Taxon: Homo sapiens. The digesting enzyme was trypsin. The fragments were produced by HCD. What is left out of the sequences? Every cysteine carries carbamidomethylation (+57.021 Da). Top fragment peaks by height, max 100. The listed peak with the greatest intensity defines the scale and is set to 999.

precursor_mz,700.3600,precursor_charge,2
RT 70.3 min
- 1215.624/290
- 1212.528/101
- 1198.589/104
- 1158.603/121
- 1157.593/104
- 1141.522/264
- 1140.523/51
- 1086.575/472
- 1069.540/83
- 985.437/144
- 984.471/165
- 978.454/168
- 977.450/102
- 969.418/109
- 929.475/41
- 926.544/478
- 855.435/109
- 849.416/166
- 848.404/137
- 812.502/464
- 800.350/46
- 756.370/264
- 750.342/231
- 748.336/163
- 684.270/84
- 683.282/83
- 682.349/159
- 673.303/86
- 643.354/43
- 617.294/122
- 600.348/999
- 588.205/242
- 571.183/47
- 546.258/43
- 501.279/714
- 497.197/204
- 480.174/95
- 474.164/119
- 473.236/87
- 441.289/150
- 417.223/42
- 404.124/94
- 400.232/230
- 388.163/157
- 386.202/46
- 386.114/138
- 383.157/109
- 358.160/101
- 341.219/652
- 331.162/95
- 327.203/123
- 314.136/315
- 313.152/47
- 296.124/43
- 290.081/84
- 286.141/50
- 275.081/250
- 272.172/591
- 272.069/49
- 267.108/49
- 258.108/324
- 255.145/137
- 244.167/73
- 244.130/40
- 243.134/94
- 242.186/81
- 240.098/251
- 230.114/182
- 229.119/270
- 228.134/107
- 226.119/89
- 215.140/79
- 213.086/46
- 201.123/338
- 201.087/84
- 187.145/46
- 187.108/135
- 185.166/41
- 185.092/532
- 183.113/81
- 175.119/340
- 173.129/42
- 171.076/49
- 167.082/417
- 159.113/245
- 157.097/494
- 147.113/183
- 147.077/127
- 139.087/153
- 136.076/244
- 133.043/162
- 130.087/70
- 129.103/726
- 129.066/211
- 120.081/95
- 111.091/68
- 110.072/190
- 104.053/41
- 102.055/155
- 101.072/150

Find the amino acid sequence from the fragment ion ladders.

Taking the precursor at m/z 700.3600 with its charge of 2+, we get a neutral mass of 1398.705 Da.

y ladder as read from the C-terminus, with water plus a proton (19.018) as the base:
y1 175.119: +156.101 = R
y2 272.172: +97.053 = P
y3 400.232: +128.060 = Q
y4 501.279: +101.047 = T
y5 600.348: +99.069 = V
y7 812.502: +212.154 = a mass that would fit L/I + V
y8 926.544: +114.042 = N
y9 1086.575: +160.031 = C(+57.02)
y10 1215.624: +129.049 = E
Between the last y ion and the whole peptide (MH+): 184.09 = a mass that would fit P + S

The b series is read from the N-terminus and starts from a proton (1.007):
b2 185.092: +184.085 = a mass that would fit P + S
b3 314.136: +129.044 = E
b4 474.164: +160.028 = C(+57.02)
b5 588.205: +114.041 = N

Reading, N- to C-terminus: (184.085 Da)ECN(212.154 Da)VTQPR (unresolved stretches are given as masses).

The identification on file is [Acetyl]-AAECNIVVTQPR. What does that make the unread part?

184.085 = [Acetyl]-AA (calculated 184.085)
212.154 = IV (calculated 212.152)
The peptide's calculated mass is 1398.693 Da.

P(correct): 0.99
Peak annotations:
* 101.072 = immonium Q
* 102.055 = immonium E
* 133.043 = immonium C(cam)
* 157.097 = a(2)
* 167.082 = b(2)-18
* 173.129 = int(VT-28)
* 175.119 = y(1)
* 183.113 = int(VT-18)
* 185.092 = b(2)
* 201.087 = int(AE)
* 201.123 = int(VT)
* 226.119 = int(QP)
* 228.134 = int(NI)
* 230.114 = int(TQ)
* 255.145 = y(2)-17
* 272.069 = int(EC-18)
* 272.172 = y(2)
* 275.081 = int(CN)
* 286.141 = a(3)
* 290.081 = int(EC)
* 296.124 = b(3)-18
* 314.136 = b(3)
* 327.203 = int(NIV)
* 386.114 = int(ECN-18)
* 388.163 = int(CNI)
* 400.232 = y(3)
* 404.124 = int(ECN)
* 474.164 = b(4)
* 501.279 = y(4)
* 571.183 = b(5)-17
* 588.205 = b(5)
* 600.348 = y(5)
* 683.282 = b(6)-18
* 684.270 = b(6)-17
* 812.502 = y(7)
* 926.544 = y(8)
* 1069.540 = y(9)-17
* 1086.575 = y(9)
* 1198.589 = y(10)-17
* 1215.624 = y(10)